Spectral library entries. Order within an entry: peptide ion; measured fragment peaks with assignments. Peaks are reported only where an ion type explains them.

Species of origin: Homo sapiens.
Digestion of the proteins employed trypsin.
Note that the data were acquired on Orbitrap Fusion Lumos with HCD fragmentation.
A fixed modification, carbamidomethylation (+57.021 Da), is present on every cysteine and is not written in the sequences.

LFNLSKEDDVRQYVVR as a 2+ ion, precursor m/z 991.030
158.092[7] y1-NH3
175.119[100] y1
200.139[17] NL-CO internal
216.134[12] SK internal
228.134[12] NL internal
233.165[46] a2
257.161[8] y2-NH3
261.160[49] b2
262.119[25] FN internal
274.187[13] y2
297.156[5] NLS-H2O internal
315.167[8] NLS internal
373.256[8] y3
375.203[81] b3
462.236[5] FNLS internal
488.287[9] b4
517.791[14] y8^2
536.319[11] y4
664.378[20] y5
703.872[6] y11^2
747.389[8] y12^2
803.453[9] y6-NH3
803.931[8] y13^2
814.446[7] b7-H2O
832.456[9] b7
852.440[9] y14-NH3^2
860.953[7] y14^2
861.454[9] y14^2 isotope
902.521[24] y7-NH3
919.547[52] y7
947.483[19] b8
982.022[17] prec-H2O^2
982.519[53] prec-NH3^2
1017.547[15] y8-NH3
1034.573[28] y8
1062.509[22] b9
1132.575[16] y9-NH3
1149.600[8] y9
1261.615[23] y10-NH3
1317.673[4] b11
1389.710[10] y11-NH3
1476.743[21] y12-NH3
1778.937[9] a15
1779.939[12] a15 isotope
1806.927[8] b15
1807.937[11] b15 isotope
ID confidence: 0.99